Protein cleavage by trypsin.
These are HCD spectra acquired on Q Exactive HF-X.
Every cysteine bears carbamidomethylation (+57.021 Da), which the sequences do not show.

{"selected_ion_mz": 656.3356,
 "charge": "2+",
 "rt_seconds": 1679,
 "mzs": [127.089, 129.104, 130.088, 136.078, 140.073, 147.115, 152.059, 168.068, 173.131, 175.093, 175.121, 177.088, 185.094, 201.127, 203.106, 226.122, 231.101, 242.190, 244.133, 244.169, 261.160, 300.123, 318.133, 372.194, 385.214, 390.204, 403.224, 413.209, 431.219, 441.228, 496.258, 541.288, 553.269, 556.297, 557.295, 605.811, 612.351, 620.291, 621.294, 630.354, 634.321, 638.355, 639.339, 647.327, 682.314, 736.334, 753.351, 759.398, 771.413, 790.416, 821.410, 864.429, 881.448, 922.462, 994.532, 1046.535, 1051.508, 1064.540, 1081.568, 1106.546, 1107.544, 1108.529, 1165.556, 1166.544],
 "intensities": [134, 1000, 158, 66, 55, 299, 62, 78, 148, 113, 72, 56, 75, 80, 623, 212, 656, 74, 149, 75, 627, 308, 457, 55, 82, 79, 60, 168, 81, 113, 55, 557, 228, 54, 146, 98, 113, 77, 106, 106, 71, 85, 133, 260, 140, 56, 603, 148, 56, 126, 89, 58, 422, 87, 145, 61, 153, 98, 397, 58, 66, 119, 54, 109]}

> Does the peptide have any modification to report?
The answer is no.

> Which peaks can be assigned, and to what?
y1 +K: 147.115
y2 +N: 261.160
y3 +E: 390.204
y4 +Y: 553.269
y5 +E: 682.314
y6 +A: 753.351
y7 +K: 881.448
y7(2+): 441.228
y8 +L: 994.532
y9 +S: 1081.568
y9(2+): 541.288
y10(2+) +E: 605.811
b2 +TE: 231.101
b3 +S: 318.133
b4 +L: 431.219
b6 +KA: 630.354
b7 +E: 759.398
b8 +Y: 922.462
b9 +E: 1051.508
b10 +N: 1165.556
y1-H2O: 129.104
y1-NH3: 130.088
y2-NH3: 244.133
y3-H2O: 372.194
y7-NH3: 864.429
y9-NH3: 1064.540
b3-H2O: 300.123
b4-H2O: 413.209
a2: 203.106
a4: 403.224
parent-H2O(2+): 647.327
internal SL-CO: 173.131
internal SL: 201.127
internal LK: 242.190
Imm-Y: 136.078

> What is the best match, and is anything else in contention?
TESLKAEYENK, very high

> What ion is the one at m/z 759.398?
That peak, m/z 759.398, is b7: the first 7 residues (TESLKAE), charge 1+.